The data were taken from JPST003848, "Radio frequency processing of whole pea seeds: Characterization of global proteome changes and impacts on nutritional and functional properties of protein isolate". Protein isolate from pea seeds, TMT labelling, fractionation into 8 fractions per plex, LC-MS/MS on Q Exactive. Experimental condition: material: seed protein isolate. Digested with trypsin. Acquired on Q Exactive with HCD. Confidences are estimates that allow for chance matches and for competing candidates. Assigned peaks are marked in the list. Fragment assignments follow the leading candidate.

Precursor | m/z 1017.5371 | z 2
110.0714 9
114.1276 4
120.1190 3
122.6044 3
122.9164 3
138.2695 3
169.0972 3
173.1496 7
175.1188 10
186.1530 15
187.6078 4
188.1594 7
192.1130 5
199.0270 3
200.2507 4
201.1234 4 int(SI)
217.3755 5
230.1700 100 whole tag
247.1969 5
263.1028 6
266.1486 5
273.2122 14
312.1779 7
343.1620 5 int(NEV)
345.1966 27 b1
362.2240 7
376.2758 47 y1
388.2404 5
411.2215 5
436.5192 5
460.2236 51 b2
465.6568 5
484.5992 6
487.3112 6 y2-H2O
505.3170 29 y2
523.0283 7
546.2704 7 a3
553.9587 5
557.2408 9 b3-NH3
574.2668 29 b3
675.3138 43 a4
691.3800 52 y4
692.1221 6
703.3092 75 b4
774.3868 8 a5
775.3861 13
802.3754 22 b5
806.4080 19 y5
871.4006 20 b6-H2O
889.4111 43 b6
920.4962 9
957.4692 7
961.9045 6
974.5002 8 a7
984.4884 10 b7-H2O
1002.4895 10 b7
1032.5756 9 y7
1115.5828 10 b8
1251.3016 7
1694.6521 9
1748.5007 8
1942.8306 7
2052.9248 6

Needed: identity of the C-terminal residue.
Lysine (K).

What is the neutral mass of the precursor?
It comes to 2033.060 Da, via (m/z − 1.00728) × 2.

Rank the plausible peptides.
- [TMT6plex]-DDNEVSILIDGEEK[TMT6plex], 99%

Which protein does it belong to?
Calnexin homolog (O82709, Pisum sativum), residues 199 to 212; number of other genes with the same peptide: 1.

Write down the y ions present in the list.
y1, y2, y4, y5 and y7.

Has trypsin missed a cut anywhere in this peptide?
Missed cleavages: none.

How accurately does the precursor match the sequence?
Error in ppm: +1.3 (calculated m/z 1017.5358).